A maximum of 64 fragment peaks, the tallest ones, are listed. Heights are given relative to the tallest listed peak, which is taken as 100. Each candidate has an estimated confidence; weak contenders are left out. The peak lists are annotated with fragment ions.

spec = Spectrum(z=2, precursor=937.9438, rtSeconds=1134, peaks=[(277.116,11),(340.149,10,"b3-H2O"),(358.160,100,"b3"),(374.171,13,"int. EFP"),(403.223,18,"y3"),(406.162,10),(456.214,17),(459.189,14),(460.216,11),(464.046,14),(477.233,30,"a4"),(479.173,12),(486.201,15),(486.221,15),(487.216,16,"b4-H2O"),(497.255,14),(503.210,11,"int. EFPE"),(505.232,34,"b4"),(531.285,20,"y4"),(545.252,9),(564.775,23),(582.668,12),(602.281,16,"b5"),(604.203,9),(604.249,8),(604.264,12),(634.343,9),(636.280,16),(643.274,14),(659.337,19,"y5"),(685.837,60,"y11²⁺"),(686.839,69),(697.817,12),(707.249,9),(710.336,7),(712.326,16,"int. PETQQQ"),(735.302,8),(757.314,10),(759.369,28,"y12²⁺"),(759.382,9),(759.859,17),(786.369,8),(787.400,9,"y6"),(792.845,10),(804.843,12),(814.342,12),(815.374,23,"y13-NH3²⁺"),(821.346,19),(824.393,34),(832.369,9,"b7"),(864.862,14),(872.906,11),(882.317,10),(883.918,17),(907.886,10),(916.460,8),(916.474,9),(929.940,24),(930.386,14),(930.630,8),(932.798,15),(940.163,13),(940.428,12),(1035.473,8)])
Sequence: EVEFPETQQQQQQQK (0.99)
Mods: none
Formula: C79H123N23O30
Calculated mass: 1873.8806 Da
Precursor mass error: -4.0 ppm
Matched intensity: 40%
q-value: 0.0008
Termini: one end was not made by the enzyme
Stretches of unproven order: E1-E3, E6-T7, Q13-K15

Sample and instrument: MS used: timsTOF Pro.